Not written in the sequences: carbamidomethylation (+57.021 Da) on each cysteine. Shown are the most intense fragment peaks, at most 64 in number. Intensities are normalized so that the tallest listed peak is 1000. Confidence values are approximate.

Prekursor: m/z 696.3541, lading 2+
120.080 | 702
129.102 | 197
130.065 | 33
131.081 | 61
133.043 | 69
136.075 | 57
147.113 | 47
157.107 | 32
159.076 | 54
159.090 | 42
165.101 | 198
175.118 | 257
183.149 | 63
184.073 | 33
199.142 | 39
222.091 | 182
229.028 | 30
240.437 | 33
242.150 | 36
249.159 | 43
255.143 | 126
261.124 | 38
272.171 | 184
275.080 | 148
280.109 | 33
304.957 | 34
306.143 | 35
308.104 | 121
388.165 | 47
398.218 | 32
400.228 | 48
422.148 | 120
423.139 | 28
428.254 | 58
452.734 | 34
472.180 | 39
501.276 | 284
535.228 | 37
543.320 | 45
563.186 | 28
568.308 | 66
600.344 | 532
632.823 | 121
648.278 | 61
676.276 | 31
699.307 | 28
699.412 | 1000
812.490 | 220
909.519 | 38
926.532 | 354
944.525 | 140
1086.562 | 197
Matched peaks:
120.080: immonium F
131.081: a2
133.043: immonium C(cam)
157.107: y1-H2O
159.076: b2
175.118: y1
199.142: internal VV
255.143: y2-NH3
272.171: y2
275.080: internal CN
280.109: internal FC-CO
306.143: b3
308.104: internal FC
388.165: internal CNI
400.228: y3
422.148: internal FCN
501.276: y4
535.228: internal FCNI
563.186: b5-NH3
600.344: y5
676.276: b6-NH3
699.412: y6
812.490: y7
909.519: y8-NH3
926.532: y8
1086.562: y9
Leading candidate: SAFCNIVVTQPR (99%)
Calculated monoisotopic mass: 1390.7027 Da; Mass error: -6.5 ppm; Matched intensity: 74%; Cleavages seen: 10 of 11; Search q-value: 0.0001; Protein match: ATP-dependent RNA helicase TDRD9 (Tdrd9, Q14BI7); Protein positions: 179-190; Protein's organism: Mus musculus; Order not fixed by the main ion series: S1-A2

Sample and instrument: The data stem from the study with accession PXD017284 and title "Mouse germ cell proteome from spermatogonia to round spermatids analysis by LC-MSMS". The sample is from Mus musculus. Sample details: material: male germ cells; fraction: fraction 5. enzyme=trypsin. The fragmentation method was HCD, and the measurements were made on Q Exactive HF.